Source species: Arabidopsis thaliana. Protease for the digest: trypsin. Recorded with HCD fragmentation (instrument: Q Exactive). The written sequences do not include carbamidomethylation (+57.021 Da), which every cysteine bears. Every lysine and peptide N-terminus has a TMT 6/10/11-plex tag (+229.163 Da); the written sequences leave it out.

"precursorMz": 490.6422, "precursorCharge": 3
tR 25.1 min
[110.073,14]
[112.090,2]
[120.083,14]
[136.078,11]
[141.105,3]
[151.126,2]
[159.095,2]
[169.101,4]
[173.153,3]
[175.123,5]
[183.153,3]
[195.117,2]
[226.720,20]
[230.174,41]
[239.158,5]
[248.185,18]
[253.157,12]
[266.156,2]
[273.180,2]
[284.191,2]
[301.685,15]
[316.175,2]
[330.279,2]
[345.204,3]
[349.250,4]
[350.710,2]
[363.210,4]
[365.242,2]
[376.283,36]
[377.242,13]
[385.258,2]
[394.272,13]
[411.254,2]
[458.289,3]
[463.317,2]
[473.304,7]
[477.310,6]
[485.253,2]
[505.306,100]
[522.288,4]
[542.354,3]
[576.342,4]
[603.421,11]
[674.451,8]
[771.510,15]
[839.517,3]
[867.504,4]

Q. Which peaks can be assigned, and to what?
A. 120.083 immonium F | 141.105 internal PA-CO | 169.101 internal PA | 195.117 internal PP | 230.174 intact tag | 266.156 internal PPA | 349.250 a1 | 363.210 internal PPPA | 376.283 y1 | 377.242 b1 | 473.304 y2-NH3 | 477.310 a2 | 505.306 b2 | 603.421 y3 | 674.451 y4 | 771.510 y5 | 839.517 a6 | 867.504 b6

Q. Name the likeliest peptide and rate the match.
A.
  FQPPPAINK, very strong, 99%

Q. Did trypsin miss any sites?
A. Missed sites: 0.

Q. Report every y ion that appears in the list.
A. y1, y3, y4 and y5.

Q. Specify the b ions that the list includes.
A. b1, b2 and b6.